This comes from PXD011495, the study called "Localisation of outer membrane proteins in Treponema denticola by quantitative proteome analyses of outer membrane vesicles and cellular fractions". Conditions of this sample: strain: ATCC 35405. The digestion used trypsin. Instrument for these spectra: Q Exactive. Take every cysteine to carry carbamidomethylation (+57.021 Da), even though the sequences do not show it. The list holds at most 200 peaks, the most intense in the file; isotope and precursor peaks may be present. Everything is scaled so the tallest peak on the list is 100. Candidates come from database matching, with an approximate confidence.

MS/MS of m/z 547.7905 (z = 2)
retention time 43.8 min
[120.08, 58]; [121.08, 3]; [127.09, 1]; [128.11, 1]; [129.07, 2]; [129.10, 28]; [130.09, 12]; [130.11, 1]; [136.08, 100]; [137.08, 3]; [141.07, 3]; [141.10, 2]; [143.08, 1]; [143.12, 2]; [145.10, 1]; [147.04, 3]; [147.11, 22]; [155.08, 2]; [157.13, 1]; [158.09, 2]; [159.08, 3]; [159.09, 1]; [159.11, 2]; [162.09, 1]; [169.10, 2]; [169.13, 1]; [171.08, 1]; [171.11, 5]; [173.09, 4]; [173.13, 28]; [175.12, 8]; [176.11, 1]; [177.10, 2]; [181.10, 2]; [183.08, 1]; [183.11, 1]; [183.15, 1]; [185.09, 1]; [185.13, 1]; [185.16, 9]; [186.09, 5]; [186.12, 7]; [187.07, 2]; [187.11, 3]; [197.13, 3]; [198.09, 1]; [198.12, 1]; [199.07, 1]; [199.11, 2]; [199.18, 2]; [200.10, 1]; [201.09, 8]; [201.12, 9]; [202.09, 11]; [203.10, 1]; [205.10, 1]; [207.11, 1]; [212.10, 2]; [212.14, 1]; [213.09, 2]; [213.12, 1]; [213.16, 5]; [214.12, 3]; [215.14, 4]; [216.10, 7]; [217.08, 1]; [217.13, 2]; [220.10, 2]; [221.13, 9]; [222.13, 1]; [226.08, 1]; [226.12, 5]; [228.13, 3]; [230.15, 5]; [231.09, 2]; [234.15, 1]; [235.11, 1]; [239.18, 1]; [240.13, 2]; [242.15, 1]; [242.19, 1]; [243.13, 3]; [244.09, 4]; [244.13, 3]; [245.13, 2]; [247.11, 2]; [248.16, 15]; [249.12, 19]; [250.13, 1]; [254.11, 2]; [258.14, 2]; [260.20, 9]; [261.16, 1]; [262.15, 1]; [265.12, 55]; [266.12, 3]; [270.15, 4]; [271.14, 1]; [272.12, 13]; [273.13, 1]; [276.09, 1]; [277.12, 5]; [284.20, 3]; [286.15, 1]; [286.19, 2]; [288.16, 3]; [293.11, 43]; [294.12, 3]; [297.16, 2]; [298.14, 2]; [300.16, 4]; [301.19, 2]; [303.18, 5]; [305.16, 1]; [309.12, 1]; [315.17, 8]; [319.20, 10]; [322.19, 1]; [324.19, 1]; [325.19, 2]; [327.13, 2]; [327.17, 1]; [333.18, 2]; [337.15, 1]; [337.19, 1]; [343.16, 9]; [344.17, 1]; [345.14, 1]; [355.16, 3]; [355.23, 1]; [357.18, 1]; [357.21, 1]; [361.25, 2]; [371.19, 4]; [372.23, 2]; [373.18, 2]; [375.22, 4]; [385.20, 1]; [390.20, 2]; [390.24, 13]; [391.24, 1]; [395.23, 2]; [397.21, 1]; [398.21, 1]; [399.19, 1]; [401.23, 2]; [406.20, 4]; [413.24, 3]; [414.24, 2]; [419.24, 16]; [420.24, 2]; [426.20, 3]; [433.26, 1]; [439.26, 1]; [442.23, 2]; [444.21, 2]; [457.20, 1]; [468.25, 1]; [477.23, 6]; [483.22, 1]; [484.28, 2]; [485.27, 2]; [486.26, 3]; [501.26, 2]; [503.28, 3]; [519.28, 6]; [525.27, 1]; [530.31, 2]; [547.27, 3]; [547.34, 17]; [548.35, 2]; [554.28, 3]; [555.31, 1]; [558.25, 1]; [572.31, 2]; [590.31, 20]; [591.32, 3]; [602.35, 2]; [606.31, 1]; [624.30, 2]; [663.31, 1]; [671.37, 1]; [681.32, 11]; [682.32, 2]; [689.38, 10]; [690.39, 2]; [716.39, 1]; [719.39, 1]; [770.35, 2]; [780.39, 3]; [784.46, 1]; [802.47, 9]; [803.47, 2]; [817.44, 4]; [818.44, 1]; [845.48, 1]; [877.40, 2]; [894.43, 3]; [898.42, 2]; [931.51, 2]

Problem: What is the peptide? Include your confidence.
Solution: YELVAEAATK [near certain]

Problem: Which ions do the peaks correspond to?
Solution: 129.10 [y1-H2O], 130.09 [y1-NH3], 130.11 [y1-H2O iso1], 136.08 [immonium Y], 137.08 [immonium Y iso1], 143.08 [AA internal], 143.12 [VA-CO internal], 145.10 [AT-CO internal], 147.11 [y1], 155.08 [AT-H2O internal], 171.11 [VA internal], 173.09 [AT internal], 183.08 [AE-H2O internal], 185.16 [LV-CO internal], 201.09 [AE internal], 213.16 [LV internal], 215.14 [EL-CO internal], 226.12 [AAT-H2O internal], 230.15 [y2-H2O], 243.13 [EL internal], 244.13 [AAT internal], 248.16 [y2], 254.11 [AEA-H2O internal], 265.12 [a2], 266.12 [a2 iso1], 272.12 [AEA internal], 273.13 [AEA internal iso1], 284.20 [LVA internal], 293.11 [b2], 294.12 [b2 iso1], 300.16 [VAE internal], 301.19 [y3-H2O], 319.20 [y3], 343.16 [AEAA internal], 344.17 [AEAA internal iso1], 371.19 [VAEA internal], 372.23 [y4-H2O], 390.24 [y4], 391.24 [y4 iso1], 406.20 [b3], 413.24 [ELVA internal], 501.26 [y5-H2O], 519.28 [y5], 572.31 [y6-H2O], 590.31 [y6], 591.32 [y6 iso1], 671.37 [y7-H2O], 689.38 [y7], 690.39 [y7 iso1], 784.46 [y8-H2O], 802.47 [y8], 803.47 [y8 iso1], 931.51 [y9]

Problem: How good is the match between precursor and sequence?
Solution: Since the calculated m/z is 547.7900, the error works out to +0.8 ppm.